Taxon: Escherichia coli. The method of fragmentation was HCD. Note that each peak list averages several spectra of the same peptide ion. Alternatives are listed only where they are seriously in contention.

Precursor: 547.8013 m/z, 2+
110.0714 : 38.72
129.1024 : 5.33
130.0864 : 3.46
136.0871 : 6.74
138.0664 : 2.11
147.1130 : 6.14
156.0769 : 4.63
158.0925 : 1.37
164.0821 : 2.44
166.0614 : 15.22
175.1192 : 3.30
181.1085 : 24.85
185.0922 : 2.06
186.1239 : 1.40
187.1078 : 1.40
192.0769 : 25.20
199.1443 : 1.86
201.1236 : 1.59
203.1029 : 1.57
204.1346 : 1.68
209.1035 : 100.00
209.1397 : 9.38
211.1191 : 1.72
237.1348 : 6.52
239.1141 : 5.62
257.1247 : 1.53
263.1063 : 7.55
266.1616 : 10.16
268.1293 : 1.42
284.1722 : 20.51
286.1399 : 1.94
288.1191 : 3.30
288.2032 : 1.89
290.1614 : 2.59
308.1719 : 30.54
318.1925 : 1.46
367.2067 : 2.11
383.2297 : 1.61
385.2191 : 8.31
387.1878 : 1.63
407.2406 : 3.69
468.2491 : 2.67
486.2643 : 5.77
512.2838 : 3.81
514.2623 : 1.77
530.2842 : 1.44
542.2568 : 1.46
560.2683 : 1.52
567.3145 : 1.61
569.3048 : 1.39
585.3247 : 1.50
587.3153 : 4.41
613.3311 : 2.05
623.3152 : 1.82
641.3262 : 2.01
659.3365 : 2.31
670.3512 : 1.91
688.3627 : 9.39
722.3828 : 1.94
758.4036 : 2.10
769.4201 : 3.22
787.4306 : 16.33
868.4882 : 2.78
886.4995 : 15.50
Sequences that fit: {"AHVVTTTTHK": 0.99}
Modified residues: none | Elemental formula: C47H79N15O15 | Matched intensity: 76% | Bond coverage: 9 of 9 | Taxon: Escherichia coli
Annotated peaks: b2 at 209.1035; immonium H at 110.0714; b3 at 308.1719; a2 at 181.1085; y2 at 284.1722; y7 at 787.4306; y8 at 886.4995; y2-H2O at 266.1616; y6 at 688.3627; HV-CO internal at 209.1397; y3 at 385.2191; HV internal at 237.1348; y1 at 147.1130; y4 at 486.2643; TH internal at 239.1141; y1-H2O at 129.1024; y5 at 587.3153; y9++ at 512.2838; b4 at 407.2406; y1-NH3 at 130.0864; y7-H2O at 769.4201; y8-H2O at 868.4882; b3-H2O at 290.1614; y3-H2O at 367.2067; TT-H2O internal at 185.0922; y6-H2O at 670.3512; VV internal at 199.1443; TH-CO internal at 211.1191; VT internal at 201.1236; TT internal at 203.1029; y5-H2O at 569.3048